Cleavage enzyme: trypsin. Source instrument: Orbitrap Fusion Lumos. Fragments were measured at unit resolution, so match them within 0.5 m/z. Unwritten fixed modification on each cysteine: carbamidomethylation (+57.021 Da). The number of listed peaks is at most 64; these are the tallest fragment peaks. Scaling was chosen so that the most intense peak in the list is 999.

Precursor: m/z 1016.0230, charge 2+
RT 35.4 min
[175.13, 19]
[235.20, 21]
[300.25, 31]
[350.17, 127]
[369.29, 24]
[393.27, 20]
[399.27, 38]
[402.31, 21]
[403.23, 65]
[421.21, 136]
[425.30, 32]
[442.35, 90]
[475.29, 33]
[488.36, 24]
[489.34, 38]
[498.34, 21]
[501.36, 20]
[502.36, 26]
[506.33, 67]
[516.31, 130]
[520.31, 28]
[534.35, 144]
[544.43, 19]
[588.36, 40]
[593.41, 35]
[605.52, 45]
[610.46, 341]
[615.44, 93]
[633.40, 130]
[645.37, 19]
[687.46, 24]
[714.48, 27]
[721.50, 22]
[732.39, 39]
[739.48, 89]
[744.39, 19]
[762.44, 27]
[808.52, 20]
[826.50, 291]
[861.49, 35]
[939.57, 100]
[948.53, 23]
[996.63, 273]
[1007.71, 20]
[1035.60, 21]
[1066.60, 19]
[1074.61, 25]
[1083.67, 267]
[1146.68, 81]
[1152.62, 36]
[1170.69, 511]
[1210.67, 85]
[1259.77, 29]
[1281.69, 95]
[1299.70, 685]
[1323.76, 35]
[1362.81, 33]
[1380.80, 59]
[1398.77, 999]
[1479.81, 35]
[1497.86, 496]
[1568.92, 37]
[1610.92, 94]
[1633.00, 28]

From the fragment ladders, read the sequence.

The precursor at m/z 1016.0230 with charge 2+ has a neutral mass of 2030.031 Da.

The y ladder begins at 19.018 (water plus a proton) and is read from the C-terminus:
y1 175.13: +156.11 = R
y ion 442.35: +267.22 = a gap that this step does not resolve
y ion 610.46: +168.11 = a gap, perhaps A + P
y ion 739.48: +129.02 = E
y ion 826.50: +87.02 = S
y ion 939.57: +113.07 = L/I
y ion 996.63: +57.06 = G
y ion 1083.67: +87.04 = S
y ion 1170.69: +87.02 = S
y ion 1299.70: +129.01 = E
y ion 1398.77: +99.07 = V
y ion 1497.86: +99.09 = V
y ion 1610.92: +113.06 = L/I
From the last y ion to the intact peptide (MH+): 420.12 = a gap that this step does not resolve

Here is the b series, read from the N-terminus and starting from a proton (1.007):
b2 235.20: +234.19 = a gap, perhaps A + Y, or F + S, or H + P, or M(+15.99) + S
b3 350.17: +114.97 = D
b4 421.21: +71.04 = A
b5 534.35: +113.14 = L/I
b6 633.40: +99.05 = V
b7 732.39: +98.99 = V
b8 861.49: +129.10 = E
b9 948.53: +87.04 = S
b10 1035.60: +87.07 = S

Reading, N- to C-terminus: <gap 234.19>DALVVESSGLSE<gap 168.11><gap 267.22>R (unresolved stretches are given as masses). I and L are not distinguished.

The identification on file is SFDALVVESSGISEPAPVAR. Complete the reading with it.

Gap 234.19 -> SF (234.100)
Gap 168.11 -> PA (168.090)
Gap 267.22 -> PVA (267.158)
Calculated mass 2030.032 Da; observed 2030.031 Da.

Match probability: 99%
Peak identities: 175.13 y1+ | 235.20 b2+ | 350.17 b3+ | 393.27 a4+ | 403.23 b4-H2O+ | 421.21 b4+ | 425.30 y4-NH3+ | 442.35 y4+ | 506.33 a5+ | 516.31 b5-H2O+ | 534.35 b5+ | 593.41 y6-NH3+ | 605.52 a6+ | 610.46 y6+ | 615.44 b6-H2O+ | 633.40 b6+ | 714.48 b7-H2O+ | 721.50 y7-H2O+ | 732.39 b7+ | 739.48 y7+ | 808.52 y8-H2O+ | 826.50 y8+ | 861.49 b8+ | 939.57 y9+ | 948.53 b9+ | 996.63 y10+ | 1035.60 b10+ | 1066.60 y11-NH3+ | 1074.61 b11-H2O+ | 1083.67 y11+ | 1152.62 y12-H2O+ | 1170.69 y12+ | 1281.69 y13-H2O+ | 1299.70 y13+ | 1380.80 y14-H2O+ | 1398.77 y14+ | 1479.81 y15-H2O+ | 1497.86 y15+ | 1610.92 y16+